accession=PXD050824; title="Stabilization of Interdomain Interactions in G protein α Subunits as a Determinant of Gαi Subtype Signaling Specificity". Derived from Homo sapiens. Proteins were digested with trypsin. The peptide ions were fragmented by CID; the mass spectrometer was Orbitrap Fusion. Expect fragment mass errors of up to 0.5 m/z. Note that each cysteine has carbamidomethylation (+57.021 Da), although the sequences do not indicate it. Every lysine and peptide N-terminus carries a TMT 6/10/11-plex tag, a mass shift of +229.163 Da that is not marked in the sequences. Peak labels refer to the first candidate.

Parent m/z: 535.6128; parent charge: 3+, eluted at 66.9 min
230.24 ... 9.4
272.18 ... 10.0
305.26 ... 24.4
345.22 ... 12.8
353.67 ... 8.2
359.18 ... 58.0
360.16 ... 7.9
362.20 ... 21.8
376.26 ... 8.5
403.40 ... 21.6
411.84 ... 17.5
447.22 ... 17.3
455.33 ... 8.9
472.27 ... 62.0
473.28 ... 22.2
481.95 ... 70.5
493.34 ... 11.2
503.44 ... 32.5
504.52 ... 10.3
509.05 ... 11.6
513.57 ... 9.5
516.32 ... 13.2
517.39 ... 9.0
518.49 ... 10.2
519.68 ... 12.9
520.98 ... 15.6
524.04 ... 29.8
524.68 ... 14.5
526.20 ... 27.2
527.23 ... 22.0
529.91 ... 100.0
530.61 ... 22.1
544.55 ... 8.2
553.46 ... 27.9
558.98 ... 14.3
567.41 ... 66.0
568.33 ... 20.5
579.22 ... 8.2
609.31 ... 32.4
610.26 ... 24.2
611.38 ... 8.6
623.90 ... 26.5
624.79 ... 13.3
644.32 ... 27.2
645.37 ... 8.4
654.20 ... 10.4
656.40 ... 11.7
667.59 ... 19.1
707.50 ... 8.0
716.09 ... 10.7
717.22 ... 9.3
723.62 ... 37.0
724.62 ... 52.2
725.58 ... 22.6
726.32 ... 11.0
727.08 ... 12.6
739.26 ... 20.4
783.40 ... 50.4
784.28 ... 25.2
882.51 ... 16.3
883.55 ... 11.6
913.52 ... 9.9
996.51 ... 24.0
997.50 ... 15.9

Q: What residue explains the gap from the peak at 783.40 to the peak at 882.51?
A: The step is 99.11; valine (V) has residue mass 99.07 and matches it.

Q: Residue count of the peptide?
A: The peptide is 12 residues long.

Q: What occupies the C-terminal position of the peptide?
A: The residue is arginine (R).

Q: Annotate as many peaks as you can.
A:
272.18  y2
359.18  y3
360.16  y3 M+1
362.20  y6 2+
411.84  y7 2+
472.27  y4
473.28  y4 M+1
529.91  precursor-H2O 3+
567.41  b8 2+ or b3
609.31  y5
623.90  b9 2+
667.59  b10 2+
716.09  b11 2+
783.40  b5
784.28  b5 M+1
882.51  b6
883.55  b6 M+1
996.51  b7
997.50  b7 M+1

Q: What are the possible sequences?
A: YSSSEVNHLSPR (near certain, 99%)

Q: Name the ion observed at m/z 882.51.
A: The annotation at m/z 882.51 is b6, which stands for the first 6 residues (YSSSEV), charge 1+.

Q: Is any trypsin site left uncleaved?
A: No missed cleavages.